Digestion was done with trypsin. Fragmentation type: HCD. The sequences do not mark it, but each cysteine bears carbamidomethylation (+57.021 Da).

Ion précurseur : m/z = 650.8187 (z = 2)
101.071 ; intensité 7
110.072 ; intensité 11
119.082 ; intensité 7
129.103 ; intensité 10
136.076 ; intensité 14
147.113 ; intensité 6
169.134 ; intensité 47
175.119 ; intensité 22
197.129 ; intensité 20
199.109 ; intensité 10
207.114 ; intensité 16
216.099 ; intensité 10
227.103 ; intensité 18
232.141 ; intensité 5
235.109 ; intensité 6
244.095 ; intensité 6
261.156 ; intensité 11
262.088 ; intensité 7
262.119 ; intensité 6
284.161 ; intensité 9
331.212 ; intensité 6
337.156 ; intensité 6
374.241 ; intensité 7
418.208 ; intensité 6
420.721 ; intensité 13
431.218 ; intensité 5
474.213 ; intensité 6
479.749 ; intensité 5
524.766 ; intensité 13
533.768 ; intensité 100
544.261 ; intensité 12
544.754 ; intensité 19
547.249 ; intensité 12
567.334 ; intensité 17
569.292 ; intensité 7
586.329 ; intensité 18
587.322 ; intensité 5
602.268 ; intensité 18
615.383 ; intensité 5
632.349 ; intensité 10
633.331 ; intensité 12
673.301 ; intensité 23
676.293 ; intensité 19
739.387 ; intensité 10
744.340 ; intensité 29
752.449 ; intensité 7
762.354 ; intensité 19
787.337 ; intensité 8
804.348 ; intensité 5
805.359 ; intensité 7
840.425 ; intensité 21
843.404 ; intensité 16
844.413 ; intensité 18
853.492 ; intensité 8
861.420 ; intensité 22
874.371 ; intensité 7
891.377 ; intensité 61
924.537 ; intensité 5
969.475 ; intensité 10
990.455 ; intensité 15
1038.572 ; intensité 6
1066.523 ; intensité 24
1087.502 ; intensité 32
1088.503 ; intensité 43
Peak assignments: 175.119 y1 +R, 232.141 y2 +G, 331.212 y3 +V, 567.334 y5 +HV, 739.387 y7 +GD, 840.425 y8 +T, 420.721 y8²⁺, 969.475 y9 +E, 1066.523 y10 +P, 533.768 y10²⁺, 569.292 y11²⁺ +A, 235.109 b2 +YA, 524.766 y10-H2O²⁺, 207.114 a2, 110.072 imm(H), 136.076 imm(Y)
Best candidate: YAPETGDHVVGR
Estimated confidence: firm, 99%
Chemical formula: C56H85N17O19
Calculated mass: 1299.6208 Da
Neutral mass: 1299.623 Da
Apparently also in the isolation window: EPQHQAAVPVSQEENER [z=3] - 227.103 b2, 418.208 y3, 547.249 y4, 676.293 y5, 762.354 b7, 804.348 y6, 861.420 b8, 891.377 y7, 990.455 y8, 1087.502 y9